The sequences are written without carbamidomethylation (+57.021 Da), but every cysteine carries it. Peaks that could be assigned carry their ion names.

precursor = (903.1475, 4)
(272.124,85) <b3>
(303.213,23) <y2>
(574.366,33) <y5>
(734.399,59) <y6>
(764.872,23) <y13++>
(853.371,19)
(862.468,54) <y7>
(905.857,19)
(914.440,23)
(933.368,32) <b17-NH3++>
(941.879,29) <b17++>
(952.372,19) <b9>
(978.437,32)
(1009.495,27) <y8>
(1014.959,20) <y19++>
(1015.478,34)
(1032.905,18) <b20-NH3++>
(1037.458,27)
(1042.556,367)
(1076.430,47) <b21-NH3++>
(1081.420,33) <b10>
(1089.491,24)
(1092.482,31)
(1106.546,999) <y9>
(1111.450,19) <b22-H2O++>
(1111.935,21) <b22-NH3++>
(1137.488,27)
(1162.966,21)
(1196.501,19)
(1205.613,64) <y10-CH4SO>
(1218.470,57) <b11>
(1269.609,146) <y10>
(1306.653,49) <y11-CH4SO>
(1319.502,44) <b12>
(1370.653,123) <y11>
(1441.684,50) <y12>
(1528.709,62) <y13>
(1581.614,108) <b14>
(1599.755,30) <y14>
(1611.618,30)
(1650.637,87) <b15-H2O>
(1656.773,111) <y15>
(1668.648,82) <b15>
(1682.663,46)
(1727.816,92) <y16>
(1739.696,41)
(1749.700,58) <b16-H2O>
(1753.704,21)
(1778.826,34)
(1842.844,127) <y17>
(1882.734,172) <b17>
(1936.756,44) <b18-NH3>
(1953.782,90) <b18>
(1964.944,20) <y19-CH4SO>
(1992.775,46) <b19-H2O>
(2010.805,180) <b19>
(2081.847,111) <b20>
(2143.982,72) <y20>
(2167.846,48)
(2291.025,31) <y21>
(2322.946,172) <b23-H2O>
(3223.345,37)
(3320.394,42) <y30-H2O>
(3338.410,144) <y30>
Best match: [Acetyl]-SAANDDAQHEHTFDSVDAGASATYPM[Oxidation]QCSALRK - 99%
PTMs: acetylation on the N-terminus and oxidation on M26
Molecular formula: C148H225N45O57S2
Precursor mass error: +2.1 ppm
Protein match: Eukaryotic translation initiation factor 5A (SMACR_01714, A0A8S9A1U8)
Location: 2-34
Taxon: Sordaria macrospora
Measured neutral mass: 3608.561 Da

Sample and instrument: The biological material was derived from Sordaria macrospora. The sample: strain: R19027 (wild type); genotype: wild type; genome: PRJNA391581; material: mycelium; time: 7 days; medium: BMM liquid medium; method: trypsin digestion, pH 8. Digestion of the proteins employed trypsin.